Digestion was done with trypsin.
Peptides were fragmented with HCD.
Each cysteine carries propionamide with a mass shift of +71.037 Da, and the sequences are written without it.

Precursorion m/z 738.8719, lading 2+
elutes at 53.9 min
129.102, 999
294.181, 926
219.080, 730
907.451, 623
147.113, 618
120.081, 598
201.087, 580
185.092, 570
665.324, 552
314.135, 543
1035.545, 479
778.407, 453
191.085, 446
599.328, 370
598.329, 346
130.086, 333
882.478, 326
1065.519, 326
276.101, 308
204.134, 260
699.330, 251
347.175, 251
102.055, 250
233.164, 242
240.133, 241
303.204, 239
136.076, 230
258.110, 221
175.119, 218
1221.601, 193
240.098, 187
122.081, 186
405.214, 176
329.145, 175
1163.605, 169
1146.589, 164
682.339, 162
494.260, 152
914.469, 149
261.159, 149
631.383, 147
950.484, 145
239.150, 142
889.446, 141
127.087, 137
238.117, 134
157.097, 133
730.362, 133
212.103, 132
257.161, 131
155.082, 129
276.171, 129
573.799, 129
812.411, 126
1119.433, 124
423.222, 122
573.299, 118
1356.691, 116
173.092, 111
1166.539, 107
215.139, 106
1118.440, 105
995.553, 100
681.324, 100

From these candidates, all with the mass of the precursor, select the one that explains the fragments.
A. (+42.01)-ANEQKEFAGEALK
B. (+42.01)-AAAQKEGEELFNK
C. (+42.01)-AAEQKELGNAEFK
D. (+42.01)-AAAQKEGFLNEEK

Best fit: C

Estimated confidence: 99%
Peak labels: y1-H2O at 129.102, y2 at 294.181, y8 at 907.451, y1 at 147.113, imm. F at 120.081, internal-AE at 201.087, b2 at 185.092, y6 at 665.324, b3 at 314.135, y9 at 1035.545, y7 at 778.407, y1-NH3 at 130.086, b6 at 699.330, imm. E at 102.055, internal-EQ at 258.110, internal-EQ-H2O at 240.098, y3-H2O at 405.214, internal-AEQ at 329.145, y10 at 1163.605, y12^2+ at 682.339, y4 at 494.260, y8-H2O at 889.446, a2 at 157.097, parent-NH3^2+ at 730.362, internal-QK at 257.161, y2-H2O at 276.171, y10-H2O^2+ isotope at 573.799, b7 at 812.411, y3 at 423.222, y10-H2O^2+ at 573.299, internal-AE-CO at 173.092, b11-NH3 at 1166.539, b6-H2O at 681.324